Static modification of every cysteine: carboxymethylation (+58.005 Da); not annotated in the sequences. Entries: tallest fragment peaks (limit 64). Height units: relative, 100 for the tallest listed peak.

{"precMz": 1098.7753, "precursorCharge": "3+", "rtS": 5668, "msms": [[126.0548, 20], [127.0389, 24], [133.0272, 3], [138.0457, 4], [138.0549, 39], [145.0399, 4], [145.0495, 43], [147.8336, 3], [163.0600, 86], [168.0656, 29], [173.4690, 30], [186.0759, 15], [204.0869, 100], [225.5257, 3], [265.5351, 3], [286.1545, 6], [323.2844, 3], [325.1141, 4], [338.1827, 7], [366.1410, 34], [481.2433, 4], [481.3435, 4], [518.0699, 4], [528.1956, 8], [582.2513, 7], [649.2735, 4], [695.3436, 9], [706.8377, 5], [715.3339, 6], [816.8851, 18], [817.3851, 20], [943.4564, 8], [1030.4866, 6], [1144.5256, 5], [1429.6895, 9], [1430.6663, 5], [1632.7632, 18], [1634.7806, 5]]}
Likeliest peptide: VWN[Glycan:HexNAc2Hex9]STFIEDYR (very likely)
Modifications: an N-glycan of composition HexNAc2Hex9 on N3 | Formula: C136H208N18O75 | Calculated mass: 3293.3015 Da | Precursor mass error: +0.8 ppm | Backbone bonds with an ion: 6 of 10 | Protein match: Integrin alpha-3 (ITGA3, P26006) | Residues: 933-943 | Stretches of unproven order: V1-W2, T5-F6, E8-D9, Y10-R11
Ions assigned: 204.0869 is ox HexNAc; 138.0549 is ox HexNAc fragment; 366.1410 is ox HexHexNAc; 168.0656 is ox HexNAc-2H2O; 817.3851 is Y1++ isotope; 816.8851 is Y1++; 1632.7632 is Y1+; 186.0759 is ox HexNAc-H2O; 695.3436 is y5+; 1429.6895 is Y0+; 943.4564 is y7+; 528.1956 is ox Hex2HexNAc; 582.2513 is y4+; 338.1827 is y2+; 1030.4866 is y8+; 715.3339 is Y0++; 286.1545 is b2+; 1144.5256 is y9+

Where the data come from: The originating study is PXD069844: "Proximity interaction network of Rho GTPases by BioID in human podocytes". Origin (species): Homo sapiens. Conditions of this sample: material: immortalized podocytes, streptavidin pulldown; treatment: BioID bait Rac1; genotype: nucleotide-free mutant. The digesting enzyme was trypsin. Acquisition was done on Orbitrap Fusion.